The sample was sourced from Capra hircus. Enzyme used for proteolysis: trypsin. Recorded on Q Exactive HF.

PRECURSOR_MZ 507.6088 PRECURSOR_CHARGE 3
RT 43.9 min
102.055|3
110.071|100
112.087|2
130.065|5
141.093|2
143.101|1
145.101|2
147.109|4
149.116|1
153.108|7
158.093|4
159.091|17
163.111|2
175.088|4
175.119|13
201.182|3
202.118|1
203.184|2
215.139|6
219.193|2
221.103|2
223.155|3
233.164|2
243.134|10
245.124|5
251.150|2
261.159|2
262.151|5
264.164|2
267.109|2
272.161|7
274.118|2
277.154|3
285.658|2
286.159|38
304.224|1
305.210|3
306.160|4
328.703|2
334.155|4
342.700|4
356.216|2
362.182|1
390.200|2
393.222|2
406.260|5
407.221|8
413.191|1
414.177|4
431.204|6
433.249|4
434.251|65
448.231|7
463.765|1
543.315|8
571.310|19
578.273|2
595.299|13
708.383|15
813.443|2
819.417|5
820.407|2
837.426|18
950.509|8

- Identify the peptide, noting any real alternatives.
  - (itraq8)-EHLELFWSR (confidence 99%)

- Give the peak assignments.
  102.055 → imm E
110.071 → imm H
112.087 → imm R-NH3
158.093 → y1-NH3
159.091 → imm W
175.119 → y1
215.139 → int. LE-CO
223.155 → int. HL-CO
233.164 → int. LF-CO
243.134 → int. LE
245.124 → y2-NH3
251.150 → int. HL
261.159 → int. LF
262.151 → y2
274.118 → int. WS
277.154 → b2-H2O(2+)
286.159 → b2(2+)
305.210 → whole tag
306.160 → int. FW-CO
334.155 → int. FW
342.700 → b3(2+)
356.216 → int. LEL
390.200 → int. ELF
406.260 → a1
407.221 → b4(2+)
431.204 → y3-NH3
434.251 → b1
448.231 → y3
463.765 → b5(2+)
543.315 → a2
571.310 → b2
578.273 → y4-NH3
595.299 → y4
708.383 → y5
813.443 → b4
819.417 → y6-H2O
820.407 → y6-NH3
837.426 → y6
950.509 → y7

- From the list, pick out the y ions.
  y1, y2, y3, y4, y5, y6 and y7.

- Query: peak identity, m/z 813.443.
  Identity of m/z 813.443: b4 - the first 4 residues (EHLE), charge 1+.

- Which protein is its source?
  Clathrin heavy chain (CLTC, A0A452G538), residues 1334 to 1342; it is shared, with other genes numbering 4.

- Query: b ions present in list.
  b1, b2, b3, b4 and b5.